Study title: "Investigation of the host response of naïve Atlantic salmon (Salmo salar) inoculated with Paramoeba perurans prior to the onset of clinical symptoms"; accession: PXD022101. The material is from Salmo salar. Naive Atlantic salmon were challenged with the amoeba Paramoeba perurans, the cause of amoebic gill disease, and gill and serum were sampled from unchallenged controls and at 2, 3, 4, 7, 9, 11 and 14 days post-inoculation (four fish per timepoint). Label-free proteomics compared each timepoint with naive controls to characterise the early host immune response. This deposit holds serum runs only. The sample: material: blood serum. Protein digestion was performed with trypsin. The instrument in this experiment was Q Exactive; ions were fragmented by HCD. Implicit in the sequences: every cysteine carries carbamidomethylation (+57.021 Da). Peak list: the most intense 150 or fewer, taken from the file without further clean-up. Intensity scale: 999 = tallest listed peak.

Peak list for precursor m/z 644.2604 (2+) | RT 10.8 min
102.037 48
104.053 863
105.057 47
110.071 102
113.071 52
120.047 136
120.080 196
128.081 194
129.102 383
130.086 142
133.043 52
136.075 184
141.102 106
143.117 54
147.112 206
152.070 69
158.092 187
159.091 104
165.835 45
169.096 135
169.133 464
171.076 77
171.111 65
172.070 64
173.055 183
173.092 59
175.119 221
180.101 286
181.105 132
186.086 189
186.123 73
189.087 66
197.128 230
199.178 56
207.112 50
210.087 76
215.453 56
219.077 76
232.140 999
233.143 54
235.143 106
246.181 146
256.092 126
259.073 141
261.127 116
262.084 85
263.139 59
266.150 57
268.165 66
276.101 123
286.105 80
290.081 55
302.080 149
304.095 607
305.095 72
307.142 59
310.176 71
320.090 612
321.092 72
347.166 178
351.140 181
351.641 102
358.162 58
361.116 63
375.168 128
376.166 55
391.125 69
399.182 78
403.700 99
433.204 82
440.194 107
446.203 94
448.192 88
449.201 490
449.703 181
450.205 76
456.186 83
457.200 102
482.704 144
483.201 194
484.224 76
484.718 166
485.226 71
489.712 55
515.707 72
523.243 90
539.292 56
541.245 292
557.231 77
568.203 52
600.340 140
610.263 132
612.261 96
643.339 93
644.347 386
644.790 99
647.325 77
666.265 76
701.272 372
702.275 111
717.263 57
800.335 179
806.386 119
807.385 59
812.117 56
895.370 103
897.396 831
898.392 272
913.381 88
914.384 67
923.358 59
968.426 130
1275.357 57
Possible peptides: {"DGM[Oxidation]APVCGHDGR": "firm, 99%"}
Theoretical neutral mass: 1286.5132 Da; Error: -5.4 ppm; Order not fixed by the main ion series: D1-G2
Interpreted peaks: imm(M) = 104.053 | imm(M) iso1 = 105.057 | imm(H) = 110.071 | imm(C(cam)) = 133.043 | int(AP-CO) = 141.102 | y(1)-NH3+ = 158.092 | int(AP) = 169.096 | int(PV-CO) = 169.133 | b(2)+ = 173.055 | y(1)+ = 175.119 | int(PV) = 197.128 | int(M[Oxidation]A) = 219.077 | y(2)+ = 232.140 | y(2)+ iso1 = 233.143 | b(3)-CH4SO+ = 256.092 | int(APV) = 268.165 | int(GM[Oxidation]A) = 276.101 | b(3)-H2O+ = 302.080 | b(3)+ = 320.090 | b(3)+ iso1 = 321.092 | y(3)+ = 347.166 | y(6)++ = 351.140 | y(6)++ iso1 = 351.641 | b(4)+ = 391.125 | y(8)-H2O++ = 440.194 | y(8)++ = 449.201 | y(8)++ iso1 = 449.703 | y(8)++ iso2 = 450.205 | y(4)+ = 484.224 | y(9)++ = 484.718 | y(5)-H2O+ = 523.243 | y(5)+ = 541.245 | precursor-CH4SO++ = 612.261 | int(PVCGHD) = 666.265 | y(6)+ = 701.272 | y(6)+ iso1 = 702.275 | y(7)+ = 800.335 | y(8)+ = 897.396 | y(8)+ iso1 = 898.392 | b(9)-H2O+ = 923.358 | y(9)+ = 968.426